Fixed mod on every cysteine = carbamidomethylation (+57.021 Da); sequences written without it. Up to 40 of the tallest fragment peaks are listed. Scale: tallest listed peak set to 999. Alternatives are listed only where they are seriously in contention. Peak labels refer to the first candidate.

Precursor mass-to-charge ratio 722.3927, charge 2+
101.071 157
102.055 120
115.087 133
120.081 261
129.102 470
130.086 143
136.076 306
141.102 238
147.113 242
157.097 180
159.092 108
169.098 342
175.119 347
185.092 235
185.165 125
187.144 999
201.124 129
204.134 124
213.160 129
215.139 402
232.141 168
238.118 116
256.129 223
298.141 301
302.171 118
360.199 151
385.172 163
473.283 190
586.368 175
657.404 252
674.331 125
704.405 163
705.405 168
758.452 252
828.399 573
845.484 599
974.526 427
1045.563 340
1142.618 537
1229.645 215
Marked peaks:
y1: 175.119
y2: 232.141
y3: 360.199
y4: 473.283
y5: 586.368
y6: 657.404
y7: 758.452
y8: 845.484
y9: 974.526
y10: 1045.563
y11: 1142.618
y12: 1229.645
b2: 215.139
b3: 302.171
a2: 187.144
internal PA-CO: 141.102
internal SP-CO: 157.097
internal PA: 169.098
internal SP: 185.092
internal IS: 201.124
internal SPA-H2O: 238.118
internal SPA: 256.129
internal PAE: 298.141
internal SPAE: 385.172
immonium Q: 101.071
immonium E: 102.055
Candidate sequences: {"TISPAESTALLQGR": "99%"}
Modified residues: none; Chemical formula: C61H106N18O22; Precursor error: -1.4 ppm; Intensity explained: 71%; Protein: Centromere protein C (CENPC, Q03188); Protein positions: 331-344; Protein's organism: Homo sapiens

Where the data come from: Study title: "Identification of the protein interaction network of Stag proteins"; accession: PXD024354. This sample is of Homo sapiens origin. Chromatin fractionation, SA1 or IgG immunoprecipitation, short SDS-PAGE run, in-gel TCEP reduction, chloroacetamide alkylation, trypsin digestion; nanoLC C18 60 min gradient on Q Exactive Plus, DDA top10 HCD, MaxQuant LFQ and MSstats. Conditions of this sample: strain: HCT116 RAD21-mAID-mClover OsTIR1; material: chromatin-bound protein immunoprecipitate. Proteins were subjected to digestion with trypsin. Charge deconvolution was applied to those fragments whose charge was readable.